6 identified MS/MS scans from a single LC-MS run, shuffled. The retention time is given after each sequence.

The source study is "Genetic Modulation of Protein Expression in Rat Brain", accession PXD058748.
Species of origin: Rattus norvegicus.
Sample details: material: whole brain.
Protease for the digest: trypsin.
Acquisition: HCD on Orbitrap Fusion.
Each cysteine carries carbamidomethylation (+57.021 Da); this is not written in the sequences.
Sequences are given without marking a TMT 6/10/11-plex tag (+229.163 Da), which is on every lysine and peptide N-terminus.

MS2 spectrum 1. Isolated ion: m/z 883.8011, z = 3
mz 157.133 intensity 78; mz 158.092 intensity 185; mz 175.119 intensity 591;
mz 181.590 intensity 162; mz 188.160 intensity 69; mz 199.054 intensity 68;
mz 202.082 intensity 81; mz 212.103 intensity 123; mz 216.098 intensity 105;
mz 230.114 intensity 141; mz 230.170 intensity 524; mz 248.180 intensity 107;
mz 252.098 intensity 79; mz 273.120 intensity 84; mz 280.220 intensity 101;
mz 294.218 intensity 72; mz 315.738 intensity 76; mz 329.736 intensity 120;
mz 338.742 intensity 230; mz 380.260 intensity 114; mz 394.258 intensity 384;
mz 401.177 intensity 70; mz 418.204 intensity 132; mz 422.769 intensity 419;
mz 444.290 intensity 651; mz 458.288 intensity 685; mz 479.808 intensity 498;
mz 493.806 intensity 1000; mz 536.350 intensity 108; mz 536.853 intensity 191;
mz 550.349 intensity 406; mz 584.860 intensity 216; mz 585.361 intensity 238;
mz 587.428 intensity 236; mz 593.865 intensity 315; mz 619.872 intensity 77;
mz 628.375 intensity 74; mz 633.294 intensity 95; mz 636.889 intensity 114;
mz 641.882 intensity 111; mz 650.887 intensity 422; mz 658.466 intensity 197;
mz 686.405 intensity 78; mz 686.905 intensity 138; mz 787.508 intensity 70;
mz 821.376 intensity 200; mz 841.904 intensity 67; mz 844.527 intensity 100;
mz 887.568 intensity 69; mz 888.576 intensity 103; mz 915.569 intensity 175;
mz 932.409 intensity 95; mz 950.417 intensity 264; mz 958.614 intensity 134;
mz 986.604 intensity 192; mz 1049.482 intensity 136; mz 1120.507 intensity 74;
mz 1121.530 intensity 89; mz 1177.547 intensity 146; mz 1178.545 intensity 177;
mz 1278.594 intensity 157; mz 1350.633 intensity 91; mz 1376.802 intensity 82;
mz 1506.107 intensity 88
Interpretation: KAEGAALSNATGAVESTSQAGDR [very strong]
Peak identities: 158.092 (y1-NH3), 175.119 (y1), 202.082 (int(SN)), 212.103 (int(ATG-H2O)), 216.098 (int(SQ)), 230.114 (int(ATG)), 230.170 (whole tag), 273.120 (y2-NH3), 294.218 (b1^2), 329.736 (b2^2), 394.258 (b3^2), 401.177 (y4-NH3), 418.204 (y4), 422.769 (b4^2), 458.288 (b5^2), 493.806 (b6^2), 550.349 (b7^2), 584.860 (b8-H2O^2), 585.361 (b8-H2O^2 13C), 587.428 (b1), 593.865 (b8^2), 633.294 (y6), 641.882 (b9-H2O^2), 650.887 (b9^2), 658.466 (b2), 686.405 (b10^2), 787.508 (b3), 821.376 (y8), 844.527 (b4), 887.568 (a5), 915.569 (b5), 932.409 (y9-H2O), 950.417 (y9), 958.614 (a6), 986.604 (b6), 1049.482 (y10), 1177.547 (y12), 1178.545 (y12 13C), 1278.594 (y13)
Eluted at 27.1 min

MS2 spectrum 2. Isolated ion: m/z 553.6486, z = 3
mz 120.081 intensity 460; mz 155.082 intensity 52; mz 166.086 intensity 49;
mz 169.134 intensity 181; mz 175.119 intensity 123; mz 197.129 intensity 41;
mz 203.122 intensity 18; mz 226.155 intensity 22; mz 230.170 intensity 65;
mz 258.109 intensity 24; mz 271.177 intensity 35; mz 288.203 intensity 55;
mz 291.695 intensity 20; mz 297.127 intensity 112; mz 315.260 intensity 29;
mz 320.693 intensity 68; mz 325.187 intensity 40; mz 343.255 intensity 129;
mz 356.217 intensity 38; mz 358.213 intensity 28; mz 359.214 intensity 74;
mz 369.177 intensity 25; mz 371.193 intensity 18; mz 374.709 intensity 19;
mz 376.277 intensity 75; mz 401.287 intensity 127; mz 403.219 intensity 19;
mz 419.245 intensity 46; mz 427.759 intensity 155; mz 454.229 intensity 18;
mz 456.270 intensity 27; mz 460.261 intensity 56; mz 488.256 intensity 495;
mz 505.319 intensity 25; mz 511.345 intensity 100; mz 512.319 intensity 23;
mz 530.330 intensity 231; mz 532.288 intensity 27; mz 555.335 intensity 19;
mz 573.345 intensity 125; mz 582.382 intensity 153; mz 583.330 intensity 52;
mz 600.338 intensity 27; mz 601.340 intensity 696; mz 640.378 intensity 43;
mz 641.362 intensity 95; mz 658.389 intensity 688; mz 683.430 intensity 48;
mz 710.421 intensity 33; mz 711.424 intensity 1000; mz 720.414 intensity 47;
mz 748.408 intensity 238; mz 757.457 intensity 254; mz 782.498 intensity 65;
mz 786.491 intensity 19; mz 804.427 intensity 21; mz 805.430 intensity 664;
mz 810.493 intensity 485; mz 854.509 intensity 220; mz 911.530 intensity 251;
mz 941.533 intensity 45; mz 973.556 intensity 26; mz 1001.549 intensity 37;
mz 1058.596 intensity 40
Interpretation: EEIFGPVQEILR [very strong]
Peak identities: 120.081 (Imm-F), 155.082 (int(GP)), 169.134 (int(PV-CO)), 175.119 (y1), 197.129 (int(PV)), 230.170 (whole tag), 258.109 (int(QE)), 271.177 (y2-NH3), 288.203 (y2), 320.693 (y5-H2O^2), 325.187 (int(PVQ)), 356.217 (int(EIL)), 359.214 (b1), 371.193 (int(QEI)), 401.287 (y3), 419.245 (y7-NH3^2), 427.759 (y7^2), 454.229 (int(PVQE)), 456.270 (y8^2), 460.261 (a2), 488.256 (b2), 512.319 (y4-H2O), 530.330 (y4), 573.345 (a3), 583.330 (b3-H2O), 601.340 (b3), 640.378 (y5-H2O), 641.362 (y5-NH3), 658.389 (y5), 720.414 (a4), 748.408 (b4), 757.457 (y6), 805.430 (b5), 854.509 (y7), 911.530 (y8), 973.556 (a7), 1001.549 (b7), 1058.596 (y9)
Eluted at 55.6 min

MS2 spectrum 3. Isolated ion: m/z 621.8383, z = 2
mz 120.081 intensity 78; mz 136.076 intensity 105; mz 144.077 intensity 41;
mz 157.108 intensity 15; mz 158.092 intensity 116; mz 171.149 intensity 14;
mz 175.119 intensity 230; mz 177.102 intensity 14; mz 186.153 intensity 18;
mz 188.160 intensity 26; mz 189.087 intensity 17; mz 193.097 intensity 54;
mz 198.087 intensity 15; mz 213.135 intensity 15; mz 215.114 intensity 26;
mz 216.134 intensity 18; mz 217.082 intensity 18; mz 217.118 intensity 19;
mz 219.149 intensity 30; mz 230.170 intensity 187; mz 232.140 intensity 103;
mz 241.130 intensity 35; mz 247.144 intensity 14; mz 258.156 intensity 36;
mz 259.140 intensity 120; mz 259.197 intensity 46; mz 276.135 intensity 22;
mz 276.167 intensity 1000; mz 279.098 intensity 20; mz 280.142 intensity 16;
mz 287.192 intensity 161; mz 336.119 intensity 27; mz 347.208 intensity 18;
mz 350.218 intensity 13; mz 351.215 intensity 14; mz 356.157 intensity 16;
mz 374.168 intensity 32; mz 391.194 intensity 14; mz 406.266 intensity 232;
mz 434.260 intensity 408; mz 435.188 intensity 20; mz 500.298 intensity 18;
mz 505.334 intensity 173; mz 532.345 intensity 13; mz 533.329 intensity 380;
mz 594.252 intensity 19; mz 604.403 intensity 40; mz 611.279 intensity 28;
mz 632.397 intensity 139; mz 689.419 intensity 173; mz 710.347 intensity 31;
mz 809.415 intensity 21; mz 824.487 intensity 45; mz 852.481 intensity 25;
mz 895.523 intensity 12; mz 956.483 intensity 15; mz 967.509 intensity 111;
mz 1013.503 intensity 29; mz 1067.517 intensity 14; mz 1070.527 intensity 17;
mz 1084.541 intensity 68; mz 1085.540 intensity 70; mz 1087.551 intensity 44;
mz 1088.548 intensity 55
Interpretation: GFVVGYDTR [very strong]
Peak identities: 120.081 (Imm-F), 136.076 (Imm-Y), 157.108 (y1-H2O), 158.092 (y1-NH3), 175.119 (y1), 189.087 (int(DT-CO)), 217.082 (int(DT)), 219.149 (int(FV-CO)), 230.170 (whole tag), 247.144 (int(FV)), 258.156 (y2-H2O), 259.140 (y2-NH3), 259.197 (a1), 276.167 (y2), 279.098 (int(YD)), 287.192 (b1), 336.119 (int(GYD)), 374.168 (y3-NH3), 391.194 (y3), 406.266 (a2), 434.260 (b2), 435.188 (int(VGYD)), 505.334 (a3), 533.329 (b3), 594.252 (y5-NH3), 604.403 (a4), 611.279 (y5), 632.397 (b4), 689.419 (b5), 710.347 (y6), 809.415 (y7), 824.487 (a6), 852.481 (b6), 956.483 (y8), 967.509 (b7)
Eluted at 30.2 min

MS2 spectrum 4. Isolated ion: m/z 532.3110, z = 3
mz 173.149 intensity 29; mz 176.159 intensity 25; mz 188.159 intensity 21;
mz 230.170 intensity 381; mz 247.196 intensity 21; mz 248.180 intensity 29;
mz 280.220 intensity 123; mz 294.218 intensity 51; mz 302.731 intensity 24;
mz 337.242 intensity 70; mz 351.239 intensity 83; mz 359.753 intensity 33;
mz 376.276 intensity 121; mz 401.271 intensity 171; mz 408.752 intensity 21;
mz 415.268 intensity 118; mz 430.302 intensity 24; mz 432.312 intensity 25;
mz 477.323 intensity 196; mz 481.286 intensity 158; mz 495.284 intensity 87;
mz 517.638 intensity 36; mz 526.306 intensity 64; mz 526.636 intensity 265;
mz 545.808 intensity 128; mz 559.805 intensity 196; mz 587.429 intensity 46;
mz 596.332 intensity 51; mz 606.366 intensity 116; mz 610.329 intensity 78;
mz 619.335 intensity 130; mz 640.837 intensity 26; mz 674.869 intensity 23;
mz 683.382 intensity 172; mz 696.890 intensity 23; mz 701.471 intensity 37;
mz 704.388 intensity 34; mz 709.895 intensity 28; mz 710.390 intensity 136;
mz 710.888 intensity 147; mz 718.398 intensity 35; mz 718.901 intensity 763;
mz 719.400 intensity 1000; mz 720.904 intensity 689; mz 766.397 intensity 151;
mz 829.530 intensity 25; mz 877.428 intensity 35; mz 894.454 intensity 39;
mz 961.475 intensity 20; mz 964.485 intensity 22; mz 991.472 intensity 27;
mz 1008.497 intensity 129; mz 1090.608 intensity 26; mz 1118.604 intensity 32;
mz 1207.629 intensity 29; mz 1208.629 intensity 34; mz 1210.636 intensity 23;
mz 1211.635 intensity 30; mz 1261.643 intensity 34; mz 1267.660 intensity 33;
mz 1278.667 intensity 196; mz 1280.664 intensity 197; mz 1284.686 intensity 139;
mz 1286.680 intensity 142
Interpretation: KNQCETK [very strong]
Peak identities: 230.170 (whole tag), 294.218 (b1^2), 351.239 (b2^2), 376.276 (y1), 415.268 (b3^2), 477.323 (y2), 495.284 (b4^2), 526.306 (parent-H2O^3), 526.636 (parent-NH3^3), 559.805 (b5^2), 587.429 (b1), 606.366 (y3), 610.329 (b6^2), 701.471 (b2), 766.397 (y4), 829.530 (b3), 877.428 (y5-NH3), 894.454 (y5), 991.472 (y6-NH3), 1008.497 (y6), 1090.608 (a5), 1118.604 (b5)
Eluted at 10.6 min

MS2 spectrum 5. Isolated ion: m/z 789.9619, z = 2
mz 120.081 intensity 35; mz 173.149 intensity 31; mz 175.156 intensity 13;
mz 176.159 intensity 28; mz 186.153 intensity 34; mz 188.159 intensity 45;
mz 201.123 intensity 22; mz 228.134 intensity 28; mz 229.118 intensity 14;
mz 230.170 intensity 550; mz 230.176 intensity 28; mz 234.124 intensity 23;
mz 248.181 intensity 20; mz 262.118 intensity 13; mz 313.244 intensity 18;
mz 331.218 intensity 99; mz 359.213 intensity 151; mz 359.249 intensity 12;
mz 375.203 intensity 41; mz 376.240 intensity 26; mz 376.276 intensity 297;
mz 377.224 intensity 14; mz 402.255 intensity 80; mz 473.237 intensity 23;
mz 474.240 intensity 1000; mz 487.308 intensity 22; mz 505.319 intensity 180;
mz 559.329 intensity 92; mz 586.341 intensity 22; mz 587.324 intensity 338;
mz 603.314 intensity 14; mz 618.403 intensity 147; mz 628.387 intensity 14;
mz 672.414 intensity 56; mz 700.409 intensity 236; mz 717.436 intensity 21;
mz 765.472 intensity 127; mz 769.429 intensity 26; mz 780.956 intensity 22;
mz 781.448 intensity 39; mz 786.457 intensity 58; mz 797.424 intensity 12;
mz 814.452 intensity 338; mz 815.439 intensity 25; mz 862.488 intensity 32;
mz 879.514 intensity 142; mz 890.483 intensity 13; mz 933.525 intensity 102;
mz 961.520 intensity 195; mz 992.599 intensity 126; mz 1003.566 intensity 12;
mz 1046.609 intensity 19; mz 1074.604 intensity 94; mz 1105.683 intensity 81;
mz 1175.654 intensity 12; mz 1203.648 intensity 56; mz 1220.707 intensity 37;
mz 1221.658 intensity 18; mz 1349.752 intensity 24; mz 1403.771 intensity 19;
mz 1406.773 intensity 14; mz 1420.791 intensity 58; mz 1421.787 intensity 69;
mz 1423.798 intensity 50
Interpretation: EDILNFLEK [very strong]
Peak identities: 120.081 (Imm-F), 201.123 (int(DI-CO)), 228.134 (int(LN)), 229.118 (int(DI)), 230.170 (whole tag), 234.124 (int(NF-CO)), 262.118 (int(NF)), 331.218 (a1), 359.213 (b1), 359.249 (y1-NH3), 375.203 (int(LNF)), 376.276 (y1), 474.240 (b2), 487.308 (y2-H2O), 505.319 (y2), 559.329 (a3), 587.324 (b3), 618.403 (y3), 672.414 (a4), 700.409 (b4), 765.472 (y4), 780.956 (parent-H2O^2), 781.448 (parent-NH3^2), 786.457 (a5), 797.424 (b5-NH3), 814.452 (b5), 862.488 (y5-NH3), 879.514 (y5), 933.525 (a6), 961.520 (b6), 992.599 (y6), 1046.609 (a7), 1074.604 (b7), 1105.683 (y7), 1175.654 (a8), 1203.648 (b8), 1220.707 (y8)
Eluted at 57.7 min

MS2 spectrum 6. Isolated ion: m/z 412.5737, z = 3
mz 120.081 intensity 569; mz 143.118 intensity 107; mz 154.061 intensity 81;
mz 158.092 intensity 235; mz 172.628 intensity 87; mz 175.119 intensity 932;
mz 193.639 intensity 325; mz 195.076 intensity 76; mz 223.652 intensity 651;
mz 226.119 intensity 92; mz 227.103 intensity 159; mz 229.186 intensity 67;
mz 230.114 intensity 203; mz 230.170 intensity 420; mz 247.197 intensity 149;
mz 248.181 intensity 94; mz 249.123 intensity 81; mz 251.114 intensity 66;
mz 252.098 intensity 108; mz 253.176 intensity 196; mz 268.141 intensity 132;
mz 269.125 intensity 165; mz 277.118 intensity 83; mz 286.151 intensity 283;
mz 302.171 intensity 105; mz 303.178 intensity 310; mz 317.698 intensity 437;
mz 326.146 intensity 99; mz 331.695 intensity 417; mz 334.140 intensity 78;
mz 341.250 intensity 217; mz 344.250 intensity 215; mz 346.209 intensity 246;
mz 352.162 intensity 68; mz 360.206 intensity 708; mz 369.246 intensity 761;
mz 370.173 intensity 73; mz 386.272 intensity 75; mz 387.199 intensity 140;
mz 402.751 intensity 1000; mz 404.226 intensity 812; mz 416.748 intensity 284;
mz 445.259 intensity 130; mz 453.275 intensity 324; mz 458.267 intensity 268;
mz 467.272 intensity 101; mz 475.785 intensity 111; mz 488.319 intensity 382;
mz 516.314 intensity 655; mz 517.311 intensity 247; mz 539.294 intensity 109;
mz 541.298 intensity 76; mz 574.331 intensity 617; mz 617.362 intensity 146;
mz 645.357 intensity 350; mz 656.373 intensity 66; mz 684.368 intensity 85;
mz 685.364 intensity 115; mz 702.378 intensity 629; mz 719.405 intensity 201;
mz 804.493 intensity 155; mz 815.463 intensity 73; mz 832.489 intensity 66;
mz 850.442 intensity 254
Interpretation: RFEGLTQR [very strong]
Peak identities: 120.081 (Imm-F), 158.092 (y1-NH3), 175.119 (y1), 193.639 (b1^2), 230.114 (int(TQ)), 230.170 (whole tag), 249.123 (int(FE-CO)), 277.118 (int(FE)), 286.151 (y2-NH3), 303.178 (y2), 331.695 (b3^2), 334.140 (int(FEG)), 360.206 (b4^2), 386.272 (b1), 387.199 (y3-NH3), 404.226 (y3), 416.748 (b5^2), 458.267 (b6-H2O^2), 467.272 (b6^2), 516.314 (b2-NH3), 517.311 (y4), 574.331 (y5), 645.357 (b3-NH3), 685.364 (y6-H2O), 702.378 (b4-NH3), 719.405 (b4), 804.493 (a5), 815.463 (b5-NH3), 832.489 (b5), 850.442 (y7)
Eluted at 16.7 min